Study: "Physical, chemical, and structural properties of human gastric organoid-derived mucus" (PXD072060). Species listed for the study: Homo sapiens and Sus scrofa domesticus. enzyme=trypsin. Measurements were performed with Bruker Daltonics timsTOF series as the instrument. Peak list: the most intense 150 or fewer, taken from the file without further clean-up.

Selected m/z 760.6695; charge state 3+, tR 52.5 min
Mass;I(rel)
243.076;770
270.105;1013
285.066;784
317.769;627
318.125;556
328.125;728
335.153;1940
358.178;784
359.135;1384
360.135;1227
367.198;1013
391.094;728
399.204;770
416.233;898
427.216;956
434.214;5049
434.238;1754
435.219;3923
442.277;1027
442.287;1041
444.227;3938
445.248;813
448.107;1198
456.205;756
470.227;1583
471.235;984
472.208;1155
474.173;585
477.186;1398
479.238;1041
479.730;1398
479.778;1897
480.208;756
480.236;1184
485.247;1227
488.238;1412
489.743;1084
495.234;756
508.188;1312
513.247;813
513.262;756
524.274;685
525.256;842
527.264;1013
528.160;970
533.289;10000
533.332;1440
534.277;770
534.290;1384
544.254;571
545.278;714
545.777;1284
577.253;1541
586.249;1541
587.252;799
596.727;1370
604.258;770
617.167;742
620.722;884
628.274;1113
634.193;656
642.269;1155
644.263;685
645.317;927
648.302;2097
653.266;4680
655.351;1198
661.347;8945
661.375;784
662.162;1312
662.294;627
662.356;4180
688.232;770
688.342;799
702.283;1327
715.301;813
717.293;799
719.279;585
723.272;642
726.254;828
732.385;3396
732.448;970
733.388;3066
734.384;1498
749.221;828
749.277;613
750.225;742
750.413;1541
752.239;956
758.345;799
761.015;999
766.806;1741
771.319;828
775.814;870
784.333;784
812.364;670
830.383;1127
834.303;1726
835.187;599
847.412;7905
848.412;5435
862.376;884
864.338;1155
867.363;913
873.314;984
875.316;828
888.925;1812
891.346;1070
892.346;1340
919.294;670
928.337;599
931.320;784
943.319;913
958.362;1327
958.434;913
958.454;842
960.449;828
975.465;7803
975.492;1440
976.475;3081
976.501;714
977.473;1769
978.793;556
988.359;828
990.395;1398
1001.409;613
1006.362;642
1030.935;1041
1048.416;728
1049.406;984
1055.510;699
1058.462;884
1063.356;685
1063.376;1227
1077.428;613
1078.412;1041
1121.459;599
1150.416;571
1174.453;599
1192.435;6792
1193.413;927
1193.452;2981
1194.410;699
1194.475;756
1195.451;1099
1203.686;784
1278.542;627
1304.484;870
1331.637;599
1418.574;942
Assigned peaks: 533.289 y4, 661.347 y5, 847.412 y7, 975.465 y8, 1192.435 b10, 848.412 y7 isotope, 434.214 y3, 444.227 b4, 732.385 y6, 976.475 y8 isotope, 733.388 y6 isotope, 335.153 y2, 977.473 y8 2nd isotope, 834.303 b7, 586.249 b5-H2O, 488.238 y8^2+, 479.730 y8-NH3^2+, 359.135 internal-DGW, 534.290 y4 isotope, 480.236 y8-NH3^2+ isotope, 472.208 internal-DIQD, 830.383 y7-NH3, 891.346 b8, 479.238 y8-H2O^2+, 873.314 b8-H2O, 958.434 y8-NH3, 416.233 a4, 587.252 b5-H2O isotope, 358.178 y6-NH3^2+, 604.258 b5, 391.094 internal-C(+57.02)DD, 1077.428 b9, 719.279 b6, 318.125 y2-NH3
Possible identities:
  WGTVC(+57.02)DDGWDIQDAQVVC(+57.02)R (0.98)
Formula: C96H142N28O33S2 | Theoretical neutral mass: 2278.9736 Da | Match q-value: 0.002 | Precursor neutral mass: 2278.987 Da | Stretches of unproven order: W1-V4, C18-R19